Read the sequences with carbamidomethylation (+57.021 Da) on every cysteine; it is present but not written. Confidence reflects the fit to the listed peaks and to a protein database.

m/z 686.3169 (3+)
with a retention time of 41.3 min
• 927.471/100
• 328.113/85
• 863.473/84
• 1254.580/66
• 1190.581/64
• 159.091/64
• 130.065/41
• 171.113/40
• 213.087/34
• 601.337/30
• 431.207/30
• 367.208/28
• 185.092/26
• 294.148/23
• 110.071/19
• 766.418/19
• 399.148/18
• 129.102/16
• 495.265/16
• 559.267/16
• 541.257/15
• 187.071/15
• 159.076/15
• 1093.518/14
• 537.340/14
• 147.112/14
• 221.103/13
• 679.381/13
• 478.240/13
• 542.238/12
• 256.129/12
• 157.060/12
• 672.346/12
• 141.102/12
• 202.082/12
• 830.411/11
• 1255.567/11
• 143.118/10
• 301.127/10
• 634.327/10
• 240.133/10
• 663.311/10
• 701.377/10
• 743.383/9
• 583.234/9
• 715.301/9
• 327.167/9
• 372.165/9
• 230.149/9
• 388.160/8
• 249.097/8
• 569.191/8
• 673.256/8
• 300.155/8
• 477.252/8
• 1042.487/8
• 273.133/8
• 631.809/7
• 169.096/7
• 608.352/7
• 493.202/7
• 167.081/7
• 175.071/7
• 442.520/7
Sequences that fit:
1) LGSSSNWAPDDPSAIQHM(ox)K (99%)
Mods: oxidation on M18 | Elemental formula: C87H133N25O31S | Monoisotopic mass: 2055.9320 Da | Precursor mass error: -1.5 ppm | Matched intensity: 70% | Bond coverage: 12 of 18 | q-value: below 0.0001 | Source protein: Major surface protein (HMPREF9195_00983, A0AA87NTL4) | Neutral mass: 2055.929 Da | Stretches of unproven order: L1-G2, S3-W7, P9-D10
Labelled peaks:
  110.071 immonium H
  129.102 y(1)-H2O
  143.118 a(2)
  147.112 y(1)
  159.091 immonium W
  171.113 b(2)
  230.149 a(3)
  240.133 b(3)-H2O
  256.129 int PSA
  294.148 y(2)
  327.167 b(4)-H2O
  328.113 int PDD
  367.208 y(3)-CH4SO
  372.165 int NWA
  388.160 int SNW
  399.148 int APDD
  431.207 y(3)
  495.265 y(4)-CH4SO
  541.257 y(4)-H2O
  542.238 y(4)-NH3
  559.267 y(4)
  583.234 int PDDPSA
  608.352 y(5)-CH4SO
  634.327 int PSAIQH
  663.311 y(12) 2+
  672.346 y(5)
  715.301 b(7)-NH3
  743.383 y(6)
  766.418 y(7)-CH4SO
  830.411 y(7)
  863.473 y(8)-CH4SO
  927.471 y(8)
  1042.487 y(9)
  1190.581 y(11)-CH4SO
  1254.580 y(11)

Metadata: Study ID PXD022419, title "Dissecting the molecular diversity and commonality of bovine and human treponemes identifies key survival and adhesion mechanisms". Conditions of this sample: material: cell pellet. Enzymatic digestion was performed using trypsin. Analysis was carried out on Q Exactive.